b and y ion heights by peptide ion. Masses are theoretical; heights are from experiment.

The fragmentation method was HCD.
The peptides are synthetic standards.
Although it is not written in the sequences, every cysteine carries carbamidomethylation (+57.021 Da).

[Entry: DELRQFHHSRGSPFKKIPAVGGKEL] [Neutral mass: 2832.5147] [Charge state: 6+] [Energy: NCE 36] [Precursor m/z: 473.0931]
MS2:
132.102   43 "y1"
223.634   3 "y4²⁺"
245.077   13 "b2"
252.145   11 "y5²⁺"
261.145   2 "y2"
301.679   5 "y6²⁺"
321.664   2 "b5²⁺"
355.174   5 "b8³⁺"
385.724   3 "y8²⁺"
389.239   16 "y3"
446.261   20 "y4"
463.728   7 "b7²⁺"
484.236   13 "b12³⁺"
503.282   100 "y5"
514.262   8 "b4"
602.351   14 "y6"
608.308   14 "b15³⁺"
642.321   5 "b5"
651.006   10 "b16³⁺"
673.388   5 "y7"
682.385   4 "y19³⁺"
688.701   10 "b17³⁺"
789.389   7 "b6"
847.911   8 "b14²⁺"
911.958   13 "b15²⁺"
926.448   5 "b7"
END

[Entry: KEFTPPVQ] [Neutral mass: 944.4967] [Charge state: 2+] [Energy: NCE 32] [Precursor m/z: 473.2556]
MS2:
147.076   100 "y1"
246.145   8 "y2"
253.634   1 "b4²⁺"
258.145   5 "b2"
302.160   5 "b5²⁺"
343.198   8 "y3"
350.687   1 "b6²⁺"
405.213   4 "b3"
440.250   33 "y4"
506.261   33 "b4"
541.298   2 "y5"
603.314   22 "b5"
700.366   2 "b6"
799.435   18 "b7"
END

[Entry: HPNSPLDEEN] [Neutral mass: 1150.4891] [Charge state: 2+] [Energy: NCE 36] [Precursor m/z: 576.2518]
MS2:
133.061   100 "y1"
235.119   46 "b2"
262.103   7 "y2"
267.127   6 "b5²⁺"
349.162   6 "b3"
436.194   23 "b4"
646.331   17 "b6"
761.358   24 "b7"
890.400   22 "b8"
1019.443   10 "b9"
END

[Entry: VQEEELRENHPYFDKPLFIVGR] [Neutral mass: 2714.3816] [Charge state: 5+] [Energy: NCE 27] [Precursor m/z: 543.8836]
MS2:
175.119   3 "y1"
228.134   35 "b2"
232.140   6 "y2"
296.184   1 "y5²⁺"
331.209   24 "y3"
357.177   3 "b3"
401.253   25 "y7²⁺"
422.202   2 "b10³⁺"
444.293   32 "y4"
465.300   4 "y8²⁺"
484.606   100 "y12³⁺"
522.814   3 "y9²⁺"
530.293   3 "y13³⁺"
568.307   5 "y14³⁺"
591.361   44 "y5"
596.348   18 "y10²⁺"
611.321   2 "y15³⁺"
632.799   16 "b10²⁺"
671.322   3 "b16³⁺"
677.880   16 "y11²⁺"
701.050   3 "y17³⁺"
704.445   10 "y6"
726.406   32 "y12²⁺"
744.064   3 "y18³⁺"
787.078   6 "y19³⁺"
801.498   15 "y7"
1127.533   6 "b9"
END

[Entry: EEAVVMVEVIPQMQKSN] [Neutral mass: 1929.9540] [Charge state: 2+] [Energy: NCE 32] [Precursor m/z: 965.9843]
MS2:
330.130   31 "b3"
348.188   13 "y3"
429.198   14 "b4"
528.266   11 "b5"
659.307   11 "b6"
832.398   100 "y7"
887.418   14 "b8"
945.482   10 "y8"
1173.593   13 "y10"
1272.662   11 "y11"
END

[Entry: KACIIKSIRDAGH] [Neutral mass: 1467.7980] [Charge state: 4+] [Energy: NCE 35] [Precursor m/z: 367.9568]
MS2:
156.077   100 "y1"
180.589   1 "b3²⁺"
200.139   4 "b2"
213.098   17 "y2"
278.135   1 "y5²⁺"
284.135   16 "y3"
334.677   6 "y6²⁺"
360.170   27 "b3"
370.552   2 "y10³⁺"
378.193   64 "y7²⁺"
399.162   6 "y4"
423.896   23 "y11³⁺"
442.241   82 "y8²⁺"
447.575   13 "y12³⁺"
473.254   14 "b4"
498.783   37 "y9²⁺"
555.263   5 "y5"
635.340   6 "y11²⁺"
668.347   14 "y6"
755.379   62 "y7"
883.474   25 "y8"
996.559   3 "y9"
END

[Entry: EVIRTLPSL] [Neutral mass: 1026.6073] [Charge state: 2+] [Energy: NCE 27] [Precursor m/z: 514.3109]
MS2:
132.102   22 "y1"
219.134   7 "y2"
229.118   8 "b2"
316.187   82 "y3"
356.721   4 "b6²⁺"
405.248   4 "b7²⁺"
429.271   3 "y4"
448.764   1 "b8²⁺"
498.303   3 "b4"
599.351   9 "b5"
686.420   11 "y6"
712.435   100 "b6"
799.504   32 "y7"
896.520   31 "b8"
898.572   1 "y8"
END

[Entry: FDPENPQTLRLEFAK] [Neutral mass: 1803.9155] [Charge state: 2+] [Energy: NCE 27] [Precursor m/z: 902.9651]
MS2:
147.113   2 "y1"
218.150   3 "y2"
263.103   1 "b2"
360.155   1 "b3"
365.218   4 "y3"
489.198   1 "b4"
494.261   1 "y4"
601.848   2 "y10²⁺"
603.241   4 "b5"
607.345   1 "y5"
658.870   7 "y11²⁺"
720.859   1 "b12²⁺"
723.391   1 "y12²⁺"
771.917   100 "y13²⁺"
794.394   1 "b13²⁺"
829.431   2 "y14²⁺"
829.912   3 "b14²⁺"
876.530   1 "y7"
929.400   1 "b8"
977.578   1 "y8"
1042.484   1 "b9"
1105.636   1 "y9"
1198.585   1 "b10"
1202.689   11 "y10"
1311.669   1 "b11"
1316.732   2 "y11"
1440.712   1 "b12"
1445.775   1 "y12"
1542.828   1 "y13"
1587.780   1 "b13"
1658.817   1 "b14"
END

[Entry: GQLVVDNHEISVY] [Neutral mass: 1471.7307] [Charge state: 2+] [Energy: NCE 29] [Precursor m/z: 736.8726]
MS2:
182.081   32 "y1"
186.087   100 "b2"
281.150   16 "y2"
299.171   70 "b3"
368.182   3 "y3"
398.240   19 "b4"
481.266   1 "y4"
496.743   2 "b9²⁺"
497.308   3 "b5"
538.256   2 "y9²⁺"
553.285   1 "b10²⁺"
587.791   6 "y10²⁺"
596.801   3 "b11²⁺"
612.335   1 "b6"
646.336   1 "b12²⁺"
726.378   1 "b7"
747.367   3 "y6"
861.410   3 "y7"
863.437   4 "b8"
976.437   8 "y8"
992.480   12 "b9"
1075.505   18 "y9"
1105.564   16 "b10"
1174.574   29 "y10"
1192.596   16 "b11"
1287.658   7 "y11"
1291.664   3 "b12"
END